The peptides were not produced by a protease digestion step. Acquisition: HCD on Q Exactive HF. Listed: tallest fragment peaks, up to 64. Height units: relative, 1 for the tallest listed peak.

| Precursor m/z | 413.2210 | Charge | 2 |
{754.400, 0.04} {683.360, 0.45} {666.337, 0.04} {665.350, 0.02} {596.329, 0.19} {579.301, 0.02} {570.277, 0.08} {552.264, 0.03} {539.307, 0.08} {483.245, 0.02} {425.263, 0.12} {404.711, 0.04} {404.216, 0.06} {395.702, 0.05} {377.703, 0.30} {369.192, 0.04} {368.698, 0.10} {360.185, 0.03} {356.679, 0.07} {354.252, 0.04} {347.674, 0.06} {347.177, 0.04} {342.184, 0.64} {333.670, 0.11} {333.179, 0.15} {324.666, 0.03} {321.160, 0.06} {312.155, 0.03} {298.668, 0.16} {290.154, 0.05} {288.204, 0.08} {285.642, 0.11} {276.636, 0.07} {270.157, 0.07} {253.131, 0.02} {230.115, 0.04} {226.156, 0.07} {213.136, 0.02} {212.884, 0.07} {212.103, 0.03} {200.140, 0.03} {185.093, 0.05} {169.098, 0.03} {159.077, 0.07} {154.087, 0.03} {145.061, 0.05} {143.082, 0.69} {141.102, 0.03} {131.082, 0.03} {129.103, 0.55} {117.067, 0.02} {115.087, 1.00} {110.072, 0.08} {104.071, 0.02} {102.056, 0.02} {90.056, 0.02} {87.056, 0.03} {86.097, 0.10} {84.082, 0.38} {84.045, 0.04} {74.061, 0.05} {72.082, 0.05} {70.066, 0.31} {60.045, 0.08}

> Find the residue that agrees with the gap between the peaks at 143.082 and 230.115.
For a gap of 87.033, the match is serine (S), with residue mass 87.032.

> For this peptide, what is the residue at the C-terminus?
The residue is leucine or isoleucine (L/I).

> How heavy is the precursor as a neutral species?
It comes to 824.427 Da, via (m/z − 1.00728) × 2.

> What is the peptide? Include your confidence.
AASGNHRL, probability 99%

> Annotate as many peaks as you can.
a2 = 115.087, b2 = 143.082, y6²⁺ = 342.184, y6 = 683.360, y7²⁺ = 377.703, y5 = 596.329, y5²⁺ = 298.668, y6-H2O²⁺ = 333.179, y3 = 425.263, y6-NH3²⁺ = 333.670, y7-H2O²⁺ = 368.698, imm L/I = 86.097, y4 = 539.307, y2 = 288.204, imm S = 60.045, imm H = 110.072, y4²⁺ = 270.157, internal AS = 159.077, precursor-H2O²⁺ = 404.216, b7²⁺ = 347.674, y5-NH3²⁺ = 290.154, internal SG = 145.061, y6-NH3 = 666.337, y7-NH3²⁺ = 369.192, b3 = 230.115, y7 = 754.400, precursor-NH3²⁺ = 404.711, internal AS-CO = 131.082, imm N = 87.056, b3-H2O = 212.103, y6-H2O = 665.350, internal SG-CO = 117.067, y5-NH3 = 579.301

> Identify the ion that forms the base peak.
The ion observed at m/z 115.087 is a2. It represents the first 2 residues (AA), charge 1+, minus CO.

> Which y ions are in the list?
y2, y3, y4, y5, y6 and y7.